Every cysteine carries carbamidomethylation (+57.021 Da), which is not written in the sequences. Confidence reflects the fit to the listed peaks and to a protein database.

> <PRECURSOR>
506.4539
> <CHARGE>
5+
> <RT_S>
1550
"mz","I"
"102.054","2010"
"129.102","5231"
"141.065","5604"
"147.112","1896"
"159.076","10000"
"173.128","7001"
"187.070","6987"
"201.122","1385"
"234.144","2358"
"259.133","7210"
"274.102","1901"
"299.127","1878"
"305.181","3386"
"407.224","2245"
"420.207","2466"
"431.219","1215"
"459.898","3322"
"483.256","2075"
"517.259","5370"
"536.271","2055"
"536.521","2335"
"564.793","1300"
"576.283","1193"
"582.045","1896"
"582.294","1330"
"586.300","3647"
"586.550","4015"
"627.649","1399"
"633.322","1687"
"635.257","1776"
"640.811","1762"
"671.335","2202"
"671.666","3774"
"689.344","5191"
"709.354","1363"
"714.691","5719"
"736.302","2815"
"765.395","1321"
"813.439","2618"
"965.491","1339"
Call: GESLGIKHEEAPGHRPTTNPN(+0.98)ASK (strong)
Modified residues: deamidation on N21; Precursor error: -3.3 ppm; From protein: Cysteine and glycine-rich protein 1 (CSRP1, P21291); Residues: 85-108; Taxon: Homo sapiens; Observed mass: 2527.233 Da; Residues the ladder does not order: G1-E2, G5-A11, G13-T18
Identified fragments: 102.054: immonium E, 129.102: y1-H2O, 147.112: y1, 159.076: a2, 173.128: internal SL-CO, 187.070: b2, 201.122: internal SL, 234.144: y2, 259.133: y5++, 274.102: b3, 305.181: y3, 420.207: y4, 459.898: y13+++, 517.259: y5, 576.283: b11++, 633.322: b18+++, 640.811: y12++, 671.335: b19+++, 671.666: b19+++ M+1, 689.344: y13++, 714.691: y20+++

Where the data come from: Origin (species): Homo sapiens. The protease here was trypsin. Fragmentation mode: HCD.